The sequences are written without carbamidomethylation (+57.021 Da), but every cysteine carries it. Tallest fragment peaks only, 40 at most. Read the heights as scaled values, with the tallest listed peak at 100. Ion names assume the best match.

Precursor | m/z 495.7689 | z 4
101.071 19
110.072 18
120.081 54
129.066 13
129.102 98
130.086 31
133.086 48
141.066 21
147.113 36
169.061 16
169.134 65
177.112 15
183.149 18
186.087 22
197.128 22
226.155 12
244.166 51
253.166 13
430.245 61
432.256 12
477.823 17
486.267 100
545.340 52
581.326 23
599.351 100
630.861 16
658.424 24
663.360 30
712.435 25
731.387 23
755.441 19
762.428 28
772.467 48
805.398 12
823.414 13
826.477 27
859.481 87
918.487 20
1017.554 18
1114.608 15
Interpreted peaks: 147.113: y1 | 663.360: y5 | 762.428: y6 | 859.481: y7 | 430.245: y7 2+ | 186.087: b2 | 129.102: y1-H2O | 130.086: y1-NH3 | 169.061: b2-NH3 | 120.081: immonium F
Proposed peptide: ANMLRTFSSIPVSRICK [very likely]
Modified residues: only the fixed ones
Formula: C85H146N26O24S2
Error: +1.0 ppm
Share of listed intensity explained: 35%
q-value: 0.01
From protein: Cytoplasmic dynein 1 heavy chain 1 (Dync1h1, Q9JHU4)
Location: 4153-4169
Protein's organism: Mus musculus
Probably mixed in: LRTDLLNIIREK [z=3] - 432.256: y3 | 486.267: b4 | 545.340: y4 | 599.351: b5 | 658.424: y5 | 712.435: b6 | 772.467: y6 | 826.477: b7

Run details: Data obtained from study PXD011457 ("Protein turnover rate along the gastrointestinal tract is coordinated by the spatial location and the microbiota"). Species: Mus musculus. Conditions of this sample: fraction: SAX fraction pH 11. The peptides come from proteins digested with trypsin. The experiment used HCD for fragmentation.